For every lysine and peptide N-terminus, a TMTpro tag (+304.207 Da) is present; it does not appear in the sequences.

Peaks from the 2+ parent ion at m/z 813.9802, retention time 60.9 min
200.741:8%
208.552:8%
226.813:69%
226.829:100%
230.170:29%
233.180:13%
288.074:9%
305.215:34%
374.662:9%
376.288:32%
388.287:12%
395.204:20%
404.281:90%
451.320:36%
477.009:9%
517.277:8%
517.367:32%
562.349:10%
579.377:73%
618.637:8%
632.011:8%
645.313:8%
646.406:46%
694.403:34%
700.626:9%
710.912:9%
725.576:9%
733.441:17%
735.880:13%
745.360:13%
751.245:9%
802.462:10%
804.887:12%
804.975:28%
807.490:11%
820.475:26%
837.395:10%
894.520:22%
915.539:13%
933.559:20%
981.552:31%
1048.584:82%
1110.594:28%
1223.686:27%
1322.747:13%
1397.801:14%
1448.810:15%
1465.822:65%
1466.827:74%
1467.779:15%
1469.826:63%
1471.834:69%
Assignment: VLESSIDQK
How sure: 99%
Chemical formula: C59[13C]14H125N13[15N]4O23; Calculated mass: 1625.9485 Da; Precursor error: -1.6 ppm; Intensity explained: 49%; Bond coverage: 8 of 8; Neutral mass: 1625.946 Da; Order not shown by the fragments: none
What each peak is: 404.281 = b1; 1048.584 = b7; 579.377 = y2; 646.406 = b3; 451.320 = y1; 694.403 = y3; 305.215 = whole tag; 376.288 = a1; 517.367 = b2; 981.552 = y6; 1110.594 = y7; 804.975 = prec-H2O++; 1223.686 = y8; 820.475 = b5; 894.520 = y5; 933.559 = b6; 733.441 = b4; 915.539 = b6-H2O; 807.490 = y4; 562.349 = y2-NH3; 802.462 = b5-H2O

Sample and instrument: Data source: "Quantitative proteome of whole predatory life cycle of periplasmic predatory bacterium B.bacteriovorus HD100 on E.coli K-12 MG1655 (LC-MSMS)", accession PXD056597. Origin (species): Bdellovibrio bacteriovorus HD100. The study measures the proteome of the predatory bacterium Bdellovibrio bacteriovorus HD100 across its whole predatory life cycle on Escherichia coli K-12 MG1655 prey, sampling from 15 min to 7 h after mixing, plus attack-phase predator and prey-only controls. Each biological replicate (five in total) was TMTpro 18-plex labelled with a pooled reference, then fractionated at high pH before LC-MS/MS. Conditions of this sample: strain: HD100 and K-12 MG1655; material: cell pellet; genotype: wild type; medium: Ca/HEPES buffer. Proteolysis was carried out with trypsin. These spectra were measured on Orbitrap Fusion Lumos.